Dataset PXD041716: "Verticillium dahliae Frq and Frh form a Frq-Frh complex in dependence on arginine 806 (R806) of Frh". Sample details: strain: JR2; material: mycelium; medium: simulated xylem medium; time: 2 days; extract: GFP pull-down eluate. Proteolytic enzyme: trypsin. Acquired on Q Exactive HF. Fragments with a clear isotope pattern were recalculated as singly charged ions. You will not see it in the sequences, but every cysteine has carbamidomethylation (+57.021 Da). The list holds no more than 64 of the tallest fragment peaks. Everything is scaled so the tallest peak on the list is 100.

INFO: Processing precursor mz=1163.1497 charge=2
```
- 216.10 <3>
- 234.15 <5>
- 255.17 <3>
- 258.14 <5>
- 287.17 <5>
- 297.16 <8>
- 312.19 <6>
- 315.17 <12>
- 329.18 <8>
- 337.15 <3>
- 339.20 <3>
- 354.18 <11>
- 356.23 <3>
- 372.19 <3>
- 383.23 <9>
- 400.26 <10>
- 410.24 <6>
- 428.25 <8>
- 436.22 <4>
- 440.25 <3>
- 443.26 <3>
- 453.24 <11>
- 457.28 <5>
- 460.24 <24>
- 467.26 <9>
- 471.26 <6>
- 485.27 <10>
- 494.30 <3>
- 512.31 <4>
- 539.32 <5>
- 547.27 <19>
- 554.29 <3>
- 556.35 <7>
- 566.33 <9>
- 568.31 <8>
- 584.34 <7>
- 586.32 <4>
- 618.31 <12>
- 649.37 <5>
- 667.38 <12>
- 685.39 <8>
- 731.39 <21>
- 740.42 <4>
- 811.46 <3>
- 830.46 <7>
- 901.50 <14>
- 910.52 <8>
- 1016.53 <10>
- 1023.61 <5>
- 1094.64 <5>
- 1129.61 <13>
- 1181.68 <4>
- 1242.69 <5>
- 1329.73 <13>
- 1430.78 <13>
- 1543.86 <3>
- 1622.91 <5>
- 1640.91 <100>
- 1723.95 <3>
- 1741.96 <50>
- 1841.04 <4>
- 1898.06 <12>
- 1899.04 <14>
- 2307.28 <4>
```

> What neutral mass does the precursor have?
Result 2324.285 Da; calc: (m/z − 1.00728) × 2.

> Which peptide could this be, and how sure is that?
* LSAGVGVTPLTSILDAVLASPESK (confident, 99%)

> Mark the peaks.
m/z 216.10: SAG internal
m/z 234.15: y2
m/z 258.14: GVT internal
m/z 312.19: TPL internal
m/z 315.17: SAGV internal
m/z 329.18: b4
m/z 400.26: a5
m/z 410.24: b5-H2O
m/z 428.25: b5
m/z 457.28: a6
m/z 460.24: y4
m/z 467.26: b6-H2O
m/z 485.27: b6
m/z 512.31: PLTSI internal
m/z 547.27: y5
m/z 556.35: a7
m/z 566.33: b7-H2O
m/z 584.34: b7
m/z 618.31: y6
m/z 667.38: b8-H2O
m/z 685.39: b8
m/z 731.39: y7
m/z 830.46: y8
m/z 901.50: y9
m/z 1016.53: y10
m/z 1129.61: y11
m/z 1242.69: y12
m/z 1329.73: y13
m/z 1430.78: y14
m/z 1543.86: y15
m/z 1622.91: y16-H2O
m/z 1640.91: y16
m/z 1723.95: y17-H2O
m/z 1741.96: y17
m/z 1841.04: y18
m/z 1898.06: y19

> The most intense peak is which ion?
The peak at m/z 1640.91 is the ion y16, which here means the last 16 residues (PLTSILDAVLASPESK), charge 1+.